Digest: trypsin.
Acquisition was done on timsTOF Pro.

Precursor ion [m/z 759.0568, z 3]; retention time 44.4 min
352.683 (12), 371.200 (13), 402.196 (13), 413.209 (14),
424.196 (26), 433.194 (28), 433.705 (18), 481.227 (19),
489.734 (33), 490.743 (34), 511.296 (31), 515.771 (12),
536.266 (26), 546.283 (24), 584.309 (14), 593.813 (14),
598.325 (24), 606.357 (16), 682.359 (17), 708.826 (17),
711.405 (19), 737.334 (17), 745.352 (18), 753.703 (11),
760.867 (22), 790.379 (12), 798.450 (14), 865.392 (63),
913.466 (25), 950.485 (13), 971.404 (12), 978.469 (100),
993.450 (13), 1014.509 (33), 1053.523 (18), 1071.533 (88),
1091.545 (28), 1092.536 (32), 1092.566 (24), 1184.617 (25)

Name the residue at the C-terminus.
Lysine [K].

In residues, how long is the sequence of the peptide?
Residue count: 21.

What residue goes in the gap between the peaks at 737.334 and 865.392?
The interval measures 128.058 and matches glutamine (Q), residue mass 128.059.

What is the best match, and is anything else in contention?
AMQHPATQILIGTDSISNLHK
Estimated confidence: secure

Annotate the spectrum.
511.296 (y4) | 598.325 (y5) | 711.405 (y6) | 913.466 (y8) | 1014.509 (y9) | 1071.533 (y10) | 536.266 (y10++) | 1184.617 (y11) | 737.334 (b7) | 865.392 (b8) | 978.469 (b9) | 546.283 (b10++) | 1053.523 (y10-H2O) | 424.196 (b8-H2O++) | 481.227 (b9-NH3++) | 593.813 (b11-H2O++) | 950.485 (a9) | 402.196 (int SISN)